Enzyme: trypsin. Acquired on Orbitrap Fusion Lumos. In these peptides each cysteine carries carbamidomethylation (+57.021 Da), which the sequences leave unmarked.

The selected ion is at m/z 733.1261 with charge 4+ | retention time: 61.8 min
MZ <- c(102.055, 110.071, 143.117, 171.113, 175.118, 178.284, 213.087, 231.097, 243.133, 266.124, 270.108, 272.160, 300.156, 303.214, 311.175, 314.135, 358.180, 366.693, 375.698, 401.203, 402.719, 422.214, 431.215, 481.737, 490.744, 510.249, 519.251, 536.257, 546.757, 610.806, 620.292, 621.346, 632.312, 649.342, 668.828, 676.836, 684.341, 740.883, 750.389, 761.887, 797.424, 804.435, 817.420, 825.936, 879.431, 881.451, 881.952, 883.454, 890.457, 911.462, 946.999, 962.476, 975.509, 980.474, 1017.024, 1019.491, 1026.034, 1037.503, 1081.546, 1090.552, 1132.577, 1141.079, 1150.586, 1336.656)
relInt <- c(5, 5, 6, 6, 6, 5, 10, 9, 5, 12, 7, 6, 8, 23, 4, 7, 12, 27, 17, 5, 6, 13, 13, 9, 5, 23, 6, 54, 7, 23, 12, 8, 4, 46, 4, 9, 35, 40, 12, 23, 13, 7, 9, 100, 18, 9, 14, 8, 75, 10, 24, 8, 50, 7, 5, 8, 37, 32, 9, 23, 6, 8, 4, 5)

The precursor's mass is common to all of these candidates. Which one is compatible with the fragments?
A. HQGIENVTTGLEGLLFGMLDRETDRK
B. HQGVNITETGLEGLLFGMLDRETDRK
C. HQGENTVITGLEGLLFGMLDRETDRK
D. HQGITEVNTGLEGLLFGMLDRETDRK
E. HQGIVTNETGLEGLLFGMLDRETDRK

It is B, HQGVNITETGLEGLLFGMLDRETDRK. Series b and y, matched ions: 21 for A, 28 for B, 21 for C, 22 for D and 24 for E.

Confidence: 0.99
Peak assignments:
102.055: immonium E
110.071: immonium H
143.117: internal GL-CO
171.113: internal GL
213.087: internal TE-H2O
231.097: internal TE
243.133: internal LE
266.124: b2
272.160: internal TGL
300.156: internal GLE
303.214: y2
366.693: b7-H2O 2+
375.698: b7 2+
401.203: internal ETGL
402.719: y6 2+
422.214: b4
431.215: b8-H2O 2+
481.737: b9-H2O 2+
490.744: b9 2+
510.249: b10-H2O 2+
519.251: b10 2+
536.257: b5
610.806: y10 2+
621.346: a6
632.312: b6-NH3
649.342: b6
668.828: b13 2+
684.341: y11 2+
740.883: y12 2+
750.389: b7
797.424: y13 2+
804.435: y6
817.420: y14-NH3 2+
825.936: y14 2+
879.431: b8
881.451: y15-H2O 2+
881.952: y15-H2O 2+ M+1
890.457: y15 2+
946.999: y16 2+
962.476: b9-H2O
975.509: y17 2+
980.474: b9
1017.024: y18-H2O 2+
1019.491: b10-H2O
1026.034: y18 2+
1037.503: b10
1081.546: y19-H2O 2+
1090.552: y19 2+
1132.577: b11-H2O
1141.079: y20 2+
1150.586: b11
1336.656: b13